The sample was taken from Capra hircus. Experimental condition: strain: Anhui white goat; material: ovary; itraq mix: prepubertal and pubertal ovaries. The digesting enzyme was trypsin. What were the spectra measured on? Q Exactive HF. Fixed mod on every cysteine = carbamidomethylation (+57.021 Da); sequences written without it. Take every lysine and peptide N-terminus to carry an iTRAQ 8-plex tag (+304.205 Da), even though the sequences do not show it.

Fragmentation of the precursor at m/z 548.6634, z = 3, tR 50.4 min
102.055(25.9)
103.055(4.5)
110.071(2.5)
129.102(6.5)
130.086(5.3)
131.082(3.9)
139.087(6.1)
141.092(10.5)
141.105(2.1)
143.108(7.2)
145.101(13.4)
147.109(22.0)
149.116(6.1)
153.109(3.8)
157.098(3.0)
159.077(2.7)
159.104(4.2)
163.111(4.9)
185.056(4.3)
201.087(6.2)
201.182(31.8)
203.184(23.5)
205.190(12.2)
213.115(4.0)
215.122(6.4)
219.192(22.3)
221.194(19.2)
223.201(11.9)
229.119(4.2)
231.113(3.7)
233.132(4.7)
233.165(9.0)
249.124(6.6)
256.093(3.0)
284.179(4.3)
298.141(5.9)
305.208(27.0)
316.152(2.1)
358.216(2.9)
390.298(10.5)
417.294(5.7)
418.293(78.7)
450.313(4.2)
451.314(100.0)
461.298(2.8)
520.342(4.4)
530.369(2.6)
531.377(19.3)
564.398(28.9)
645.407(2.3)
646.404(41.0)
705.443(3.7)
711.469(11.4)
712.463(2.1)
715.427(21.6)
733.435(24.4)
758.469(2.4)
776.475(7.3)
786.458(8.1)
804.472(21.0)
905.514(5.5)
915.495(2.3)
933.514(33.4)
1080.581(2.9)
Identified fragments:
  451.314 y1+ +K
  564.398 y2+ +I
  711.469 y3+ +F
  418.293 b1+ +I
  531.377 b2+ +L
  646.404 b3+ +D
  733.435 b4+ +S
  804.472 b5+ +A
  933.514 b6+ +E
  1080.581 b7+ +F
  715.427 b4-H2O+
  786.458 b5-H2O+
  915.495 b6-H2O+
  390.298 a1+
  705.443 a4+
  776.475 a5+
  905.514 a6+
  131.082 internal SA-CO
  159.077 internal SA
  201.087 internal AE
  102.055 E immonium
  305.208 whole tag
Proposed peptide: ILDSAEFIK
Match confidence: high, 99%
PTMs: only the fixed ones; Molecular formula: C62[13C]14H126N16[15N]2O21; Precursor mass error: -4.4 ppm; Explained intensity: 61%; Stretches of unproven order: none